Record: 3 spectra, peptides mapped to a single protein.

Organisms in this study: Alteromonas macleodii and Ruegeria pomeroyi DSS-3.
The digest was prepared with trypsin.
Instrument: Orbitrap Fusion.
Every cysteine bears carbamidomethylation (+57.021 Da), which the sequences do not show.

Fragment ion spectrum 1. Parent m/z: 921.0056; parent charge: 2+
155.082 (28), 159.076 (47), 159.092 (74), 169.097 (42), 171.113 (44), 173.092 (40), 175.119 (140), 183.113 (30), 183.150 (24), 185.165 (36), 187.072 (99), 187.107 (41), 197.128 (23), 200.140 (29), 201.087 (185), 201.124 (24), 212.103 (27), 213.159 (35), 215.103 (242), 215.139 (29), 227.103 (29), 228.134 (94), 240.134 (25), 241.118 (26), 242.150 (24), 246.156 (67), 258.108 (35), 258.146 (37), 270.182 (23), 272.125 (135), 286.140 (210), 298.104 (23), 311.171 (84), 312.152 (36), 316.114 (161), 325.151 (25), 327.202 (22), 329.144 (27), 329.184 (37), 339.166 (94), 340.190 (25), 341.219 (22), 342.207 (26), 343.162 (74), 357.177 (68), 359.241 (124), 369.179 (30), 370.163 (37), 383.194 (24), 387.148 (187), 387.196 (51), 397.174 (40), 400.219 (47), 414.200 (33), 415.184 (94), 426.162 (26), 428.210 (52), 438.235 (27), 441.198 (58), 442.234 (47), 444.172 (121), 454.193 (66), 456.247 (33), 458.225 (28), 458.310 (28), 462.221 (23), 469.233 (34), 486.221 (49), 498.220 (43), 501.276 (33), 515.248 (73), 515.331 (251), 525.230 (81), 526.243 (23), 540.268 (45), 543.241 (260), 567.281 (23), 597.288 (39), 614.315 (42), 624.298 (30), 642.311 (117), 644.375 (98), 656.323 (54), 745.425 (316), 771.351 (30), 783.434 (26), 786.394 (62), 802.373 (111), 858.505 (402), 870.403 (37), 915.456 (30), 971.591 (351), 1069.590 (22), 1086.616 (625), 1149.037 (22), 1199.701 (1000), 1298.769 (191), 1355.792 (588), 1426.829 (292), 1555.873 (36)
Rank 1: VDAEAGVLDILTEGVLAR
Reliability: 99%
What each peak is: 159.08 is int DA-CO, 173.09 is int AE-CO, 175.12 is y1, 185.17 is int VL-CO, 187.07 is int DA, 187.11 is a2, 197.13 is int LT-H2O, 201.09 is int AE, 213.16 is int VL, 215.10 is b2, 215.14 is int LT, 228.13 is int AGV, 246.16 is y2, 258.11 is int EAG, 258.15 is a3, 270.18 is int GVL, 272.13 is int AEA, 286.14 is b3, 298.10 is int DAE-H2O, 316.11 is int DAE, 329.14 is int AEAG, 341.22 is int AGVL, 357.18 is int EAGV, 359.24 is y3, 397.17 is b4-H2O, 415.18 is b4, 458.23 is a5, 458.31 is y4, 486.22 is b5, 515.25 is a6, 515.33 is y5, 525.23 is b6-H2O, 543.24 is b6, 614.32 is a7, 624.30 is b7-H2O, 642.31 is b7, 644.38 is y6, 745.43 is y7, 858.51 is y8, 971.59 is y9, 1069.59 is y10-NH3, 1086.62 is y10, 1199.70 is y11, 1298.77 is y12, 1355.79 is y13, 1426.83 is y14, 1555.87 is y15

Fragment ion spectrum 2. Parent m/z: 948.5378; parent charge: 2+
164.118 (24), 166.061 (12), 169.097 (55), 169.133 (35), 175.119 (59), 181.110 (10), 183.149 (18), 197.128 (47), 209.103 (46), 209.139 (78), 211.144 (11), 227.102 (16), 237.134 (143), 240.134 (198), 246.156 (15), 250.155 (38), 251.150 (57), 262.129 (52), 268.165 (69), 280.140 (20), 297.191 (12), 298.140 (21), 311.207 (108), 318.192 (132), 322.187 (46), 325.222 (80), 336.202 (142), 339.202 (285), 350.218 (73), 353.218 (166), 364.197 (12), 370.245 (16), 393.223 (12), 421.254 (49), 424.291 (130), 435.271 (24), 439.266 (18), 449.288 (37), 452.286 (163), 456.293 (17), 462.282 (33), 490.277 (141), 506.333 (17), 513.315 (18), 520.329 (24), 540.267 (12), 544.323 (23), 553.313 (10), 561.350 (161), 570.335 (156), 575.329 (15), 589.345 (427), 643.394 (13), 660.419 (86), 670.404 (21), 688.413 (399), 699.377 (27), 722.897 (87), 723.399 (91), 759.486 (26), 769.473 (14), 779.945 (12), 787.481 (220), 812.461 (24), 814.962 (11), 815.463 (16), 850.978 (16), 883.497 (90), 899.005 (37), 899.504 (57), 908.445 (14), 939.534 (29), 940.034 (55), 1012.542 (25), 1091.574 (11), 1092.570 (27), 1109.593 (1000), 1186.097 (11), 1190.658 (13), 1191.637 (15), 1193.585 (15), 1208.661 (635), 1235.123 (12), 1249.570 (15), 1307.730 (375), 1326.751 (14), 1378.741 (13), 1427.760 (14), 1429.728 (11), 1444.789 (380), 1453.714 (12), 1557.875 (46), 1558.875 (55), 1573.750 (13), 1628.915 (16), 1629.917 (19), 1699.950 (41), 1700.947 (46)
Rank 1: VPAAIHVVPEALEGGPIAR
Reliability: 99%
What each peak is: 169.10 is int PA, 169.13 is a2, 175.12 is y1, 183.15 is int PI-CO, 197.13 is b2, 209.14 is int HV-CO, 211.14 is int PI, 227.10 is int PE, 237.13 is int HV, 240.13 is int PAA, 246.16 is y2, 250.16 is b3-H2O, 251.15 is int IH, 268.17 is b3, 298.14 is int PEA, 311.21 is a4, 322.19 is int AIH, 336.20 is int HVV, 339.20 is b4, 350.22 is int IHV, 353.22 is int PAAI, 393.22 is int AAIH, 421.25 is int AIHV, 424.29 is a5, 439.27 is y4-NH3, 449.29 is int IHVV, 452.29 is b5, 456.29 is y4, 490.28 is int PAAIH, 513.32 is y5, 540.27 is int PEALE, 553.31 is y6-NH3, 561.35 is a6, 570.34 is y6, 589.35 is b6, 660.42 is a7, 670.40 is b7-H2O, 688.41 is b7, 699.38 is y7, 722.90 is y14++, 723.40 is y14++ isotope, 759.49 is a8, 769.47 is b8-H2O, 787.48 is b8, 812.46 is y8, 814.96 is y16++, 815.46 is y16++ isotope, 883.50 is y9, 899.01 is y18++, 899.50 is y18++ isotope, 939.53 is precursor-H2O++, 940.03 is precursor-H2O++ isotope, 1012.54 is y10, 1091.57 is y11-H2O, 1092.57 is y11-NH3, 1109.59 is y11, 1190.66 is y12-H2O, 1191.64 is y12-NH3, 1208.66 is y12, 1307.73 is y13, 1326.75 is b13, 1427.76 is y14-NH3, 1444.79 is y14, 1557.88 is y15, 1558.88 is y15 isotope, 1628.92 is y16, 1629.92 is y16 isotope, 1699.95 is y17, 1700.95 is y17 isotope

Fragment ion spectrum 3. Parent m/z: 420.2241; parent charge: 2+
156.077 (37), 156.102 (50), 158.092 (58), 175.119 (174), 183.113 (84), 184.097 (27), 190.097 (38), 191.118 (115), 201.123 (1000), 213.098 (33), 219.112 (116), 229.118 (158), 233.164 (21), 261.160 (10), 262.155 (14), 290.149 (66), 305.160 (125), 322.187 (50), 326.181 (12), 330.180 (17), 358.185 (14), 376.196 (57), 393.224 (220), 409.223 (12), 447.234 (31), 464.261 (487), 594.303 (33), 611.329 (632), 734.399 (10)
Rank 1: DLFAAFR
Reliability: 99%
What each peak is: 158.09 is y1-NH3, 175.12 is y1, 191.12 is int FA-CO, 201.12 is a2, 219.11 is int FA, 229.12 is b2, 233.16 is int LF-CO, 261.16 is int LF, 290.15 is int FAA, 305.16 is y2-NH3, 322.19 is y2, 376.20 is y3-NH3, 393.22 is y3, 447.23 is y4-NH3, 464.26 is y4, 594.30 is y5-NH3, 611.33 is y5

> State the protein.
Phosphogluconate dehydratase (edd, Q5LP20, Ruegeria pomeroyi).

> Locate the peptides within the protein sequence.
VPAAIHVVPEALEGGPIAR (519-537), VDAEAGVLDILTEGVLAR (546-563), DLFAAFR (580-586).

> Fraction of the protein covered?
The peptides cover 44 of the 601 residues, i.e. 7%.